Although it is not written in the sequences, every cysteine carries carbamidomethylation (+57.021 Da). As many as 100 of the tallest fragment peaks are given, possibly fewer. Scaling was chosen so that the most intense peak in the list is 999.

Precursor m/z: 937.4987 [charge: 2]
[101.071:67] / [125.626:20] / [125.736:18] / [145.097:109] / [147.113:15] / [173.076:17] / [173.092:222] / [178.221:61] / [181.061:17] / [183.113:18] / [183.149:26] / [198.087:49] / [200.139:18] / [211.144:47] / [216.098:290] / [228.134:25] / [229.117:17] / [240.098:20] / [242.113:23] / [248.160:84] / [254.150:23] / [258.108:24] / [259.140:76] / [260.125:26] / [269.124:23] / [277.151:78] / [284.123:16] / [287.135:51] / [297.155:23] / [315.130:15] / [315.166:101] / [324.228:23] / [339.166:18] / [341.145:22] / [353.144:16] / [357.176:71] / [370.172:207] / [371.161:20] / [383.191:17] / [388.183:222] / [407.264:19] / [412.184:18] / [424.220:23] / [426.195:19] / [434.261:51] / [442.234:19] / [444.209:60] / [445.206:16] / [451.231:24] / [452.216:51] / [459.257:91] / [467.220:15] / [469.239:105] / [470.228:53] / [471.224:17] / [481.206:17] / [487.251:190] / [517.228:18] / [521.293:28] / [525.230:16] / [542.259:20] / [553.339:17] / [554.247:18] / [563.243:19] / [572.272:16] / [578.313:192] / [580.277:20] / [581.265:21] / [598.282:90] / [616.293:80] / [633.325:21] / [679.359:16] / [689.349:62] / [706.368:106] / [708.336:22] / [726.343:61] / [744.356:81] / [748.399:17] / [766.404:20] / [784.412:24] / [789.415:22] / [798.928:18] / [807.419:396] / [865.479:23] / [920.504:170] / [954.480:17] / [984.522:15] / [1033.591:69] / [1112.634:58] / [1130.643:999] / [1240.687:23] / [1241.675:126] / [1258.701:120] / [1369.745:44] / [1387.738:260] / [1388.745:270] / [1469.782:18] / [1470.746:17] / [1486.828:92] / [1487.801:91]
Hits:
#1 TASQVEQPIITQGSSVTK [almost certain]
Theoretical neutral mass: 1872.9793 Da; Mass error: +1.9 ppm; Share of listed intensity explained: 83%; Termini: one end was not made by the enzyme
Fragment annotation: y11 (1130.643) | y8 (807.419) | internal SQ (216.098) | y13 iso1 (1388.745) | y13 (1387.738) | b2 (173.092) | b4 (388.183) | b4-H2O (370.172) | y6 (578.313) | b5 (487.251) | y9 (920.504) | y12-NH3 (1241.675) | y12 (1258.701) | a2 (145.097) | y7 (706.368) | b5-H2O (469.239) | internal SQV (315.166) | a5 (459.257) | b6-H2O (598.282) | y2 (248.160) | b7 (744.356) | b6 (616.293) | internal QVE (357.176) | y10 (1033.591) | Q immonium (101.071) | y7-NH3 (689.349) | b7-H2O (726.343) | internal SQVE (444.209) | y11-H2O (1112.634) | b5-NH3 (470.228) | y4 (434.261) | internal ASQ (287.135) | internal SQ-H2O (198.087) | internal PI (211.144) | y13-H2O (1369.745) | y5 (521.293) | internal PI-CO (183.149) | b3 (260.125) | internal QV (228.134) | internal EQ (258.108) | internal ASQ-H2O (269.124) | b3-H2O (242.113) | internal PII (324.228) | y12-H2O (1240.687) | internal SQV-H2O (297.155) | y8-H2O (789.415) | internal EQ-H2O (240.098) | internal QVE-H2O (339.166) | internal QV-CO (200.139) | y14-NH3 (1469.782) | y15-H2O^2+ (798.928) | b9 (954.480) | b5-NH3 iso1 (471.224) | internal PIITQ (553.339) | internal VE (229.117) | internal SQVE iso1 (445.206) | y1 (147.113)

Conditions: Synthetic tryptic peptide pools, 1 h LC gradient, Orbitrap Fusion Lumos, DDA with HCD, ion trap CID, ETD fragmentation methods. Conditions of this sample: run type: standard; material: synthetic tryptic peptide pool. Ions fragmented via HCD. The peptides are synthetic standards.